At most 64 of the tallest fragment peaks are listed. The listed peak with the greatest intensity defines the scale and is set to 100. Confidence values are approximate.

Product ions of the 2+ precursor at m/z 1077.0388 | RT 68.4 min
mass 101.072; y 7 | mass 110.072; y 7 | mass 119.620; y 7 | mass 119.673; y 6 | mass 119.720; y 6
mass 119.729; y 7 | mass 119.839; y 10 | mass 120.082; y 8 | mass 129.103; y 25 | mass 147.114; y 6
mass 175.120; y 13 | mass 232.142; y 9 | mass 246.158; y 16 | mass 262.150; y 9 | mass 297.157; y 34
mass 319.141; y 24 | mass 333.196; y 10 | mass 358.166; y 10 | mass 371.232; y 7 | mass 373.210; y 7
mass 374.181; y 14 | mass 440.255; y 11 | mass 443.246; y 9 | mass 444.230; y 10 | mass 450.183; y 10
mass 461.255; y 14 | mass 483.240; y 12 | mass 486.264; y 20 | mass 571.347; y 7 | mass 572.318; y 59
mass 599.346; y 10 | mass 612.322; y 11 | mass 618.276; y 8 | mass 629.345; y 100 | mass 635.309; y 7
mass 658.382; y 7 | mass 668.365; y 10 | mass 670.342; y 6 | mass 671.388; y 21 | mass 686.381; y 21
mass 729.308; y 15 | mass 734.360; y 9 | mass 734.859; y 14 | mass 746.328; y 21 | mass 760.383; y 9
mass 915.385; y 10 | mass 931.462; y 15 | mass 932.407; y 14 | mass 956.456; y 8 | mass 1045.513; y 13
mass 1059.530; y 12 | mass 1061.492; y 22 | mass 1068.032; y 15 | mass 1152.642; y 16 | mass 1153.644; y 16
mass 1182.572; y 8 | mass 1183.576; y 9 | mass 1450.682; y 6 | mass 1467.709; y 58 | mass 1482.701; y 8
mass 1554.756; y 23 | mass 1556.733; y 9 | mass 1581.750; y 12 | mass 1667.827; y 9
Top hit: KLEDLSPSTHNMEVPNVSR
Probability: 0.99
Mods: none
Molecular formula: C90H149N27O32S
Calculated mass: 2152.0583 Da
Backbone bonds with an ion: 12 of 18
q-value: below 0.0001
Species: Candida albicans
Measured neutral mass: 2152.063 Da
Peaks accounted for:
m/z 572.318: y5+
m/z 1467.709: y13+
m/z 1554.756: y14+
m/z 686.381: b6+
m/z 671.388: y6+
m/z 486.264: b4+
m/z 1068.032: prec-H2O++
m/z 931.462: y8+
m/z 734.859: y13++ 13C
m/z 175.120: y1+
m/z 1045.513: y9+
m/z 1581.750: b14+
m/z 358.166: int(LED)
m/z 668.365: b6-H2O+
m/z 599.346: b5+
m/z 734.360: y13++
m/z 1183.576: y10+ 13C
m/z 1667.827: y15+
m/z 262.150: y2+
m/z 1182.572: y10+
m/z 1482.701: b13+
m/z 956.456: y17++
m/z 110.072: imm H
m/z 371.232: b3+
m/z 571.347: a5+
m/z 658.382: a6+
m/z 1450.682: y13-NH3+

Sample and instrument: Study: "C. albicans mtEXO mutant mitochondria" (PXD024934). Source species: Candida albicans. The sample: material: isolated mitochondria; extract: FASP trypsin digest. Digestion protease: trypsin. These are HCD spectra acquired on LTQ Orbitrap Elite.